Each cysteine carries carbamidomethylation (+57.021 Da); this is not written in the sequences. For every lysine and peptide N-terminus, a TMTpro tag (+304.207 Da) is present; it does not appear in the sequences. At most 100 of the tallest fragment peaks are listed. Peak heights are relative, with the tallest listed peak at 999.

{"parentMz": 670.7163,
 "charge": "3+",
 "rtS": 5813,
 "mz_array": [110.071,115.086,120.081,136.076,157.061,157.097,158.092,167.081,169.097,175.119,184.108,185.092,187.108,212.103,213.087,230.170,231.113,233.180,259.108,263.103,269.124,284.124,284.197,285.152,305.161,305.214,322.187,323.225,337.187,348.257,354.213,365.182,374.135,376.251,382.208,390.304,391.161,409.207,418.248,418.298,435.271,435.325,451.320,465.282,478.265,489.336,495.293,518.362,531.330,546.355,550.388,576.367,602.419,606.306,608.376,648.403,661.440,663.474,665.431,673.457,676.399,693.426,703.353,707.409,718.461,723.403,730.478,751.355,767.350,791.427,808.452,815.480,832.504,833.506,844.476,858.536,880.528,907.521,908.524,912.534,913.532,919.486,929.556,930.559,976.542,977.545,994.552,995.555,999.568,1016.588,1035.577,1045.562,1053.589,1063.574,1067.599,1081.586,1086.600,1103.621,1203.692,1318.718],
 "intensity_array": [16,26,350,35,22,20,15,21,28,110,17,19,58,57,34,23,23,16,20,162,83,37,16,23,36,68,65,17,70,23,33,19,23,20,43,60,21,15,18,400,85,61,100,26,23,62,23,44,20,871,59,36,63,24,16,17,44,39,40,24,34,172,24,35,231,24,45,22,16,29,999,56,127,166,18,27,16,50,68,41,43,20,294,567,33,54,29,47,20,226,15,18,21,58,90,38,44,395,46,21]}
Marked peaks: 120.08 is immonium F, 157.10 is internal SP-CO, 158.09 is y1-NH3, 167.08 is internal SP-H2O, 169.10 is internal VS-H2O, 175.12 is y1, 184.11 is internal PN-CO, 185.09 is internal SP, 187.11 is internal VS, 212.10 is internal PN, 263.10 is internal FD, 269.12 is internal PNG, 284.20 is internal GIL, 305.16 is y2-NH3, 305.21 is intact tag, 322.19 is y2, 382.21 is internal PNGI, 390.30 is a1, 391.16 is internal QFD, 418.25 is y3-NH3, 418.30 is b1, 435.27 is y3, 465.28 is y8 2+, 495.29 is internal PNGIL, 518.36 is a2, 531.33 is y4-NH3, 546.36 is b2, 608.38 is internal PNGILL, 661.44 is y5, 665.43 is a3, 676.40 is b3-NH3, 693.43 is b3, 718.46 is y6, 791.43 is b4-NH3, 808.45 is b4, 815.48 is y7-NH3, 832.50 is y7, 907.52 is b5, 912.53 is y8-NH3, 913.53 is y8-NH3 13C, 929.56 is y8, 976.54 is b6-H2O, 994.55 is b6, 999.57 is y9-NH3, 1016.59 is y9, 1053.59 is a7, 1063.57 is b7-H2O, 1081.59 is b7, 1086.60 is y10-NH3, 1103.62 is y10
Best match: LQFDVSSPNGILLFR
ID confidence: near certain
Theoretical neutral mass: 2009.1271 Da | Matched intensity: 71% | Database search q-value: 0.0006 | Protein match: Exportin 7 (Xpo7, F1LQM9) | Residues: 787-801 | Order not shown by the fragments: none

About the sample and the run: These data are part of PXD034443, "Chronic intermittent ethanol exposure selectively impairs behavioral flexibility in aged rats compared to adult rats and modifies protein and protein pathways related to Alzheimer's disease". The sample comes from Rattus norvegicus. Recorded for this sample: material: hippocampus; time: aged (70 weeks old at start); tmt mix: ethanol gavage and water gavage rats; fraction: 19. Protease used: trypsin. MS/MS acquired on Q Exactive HF.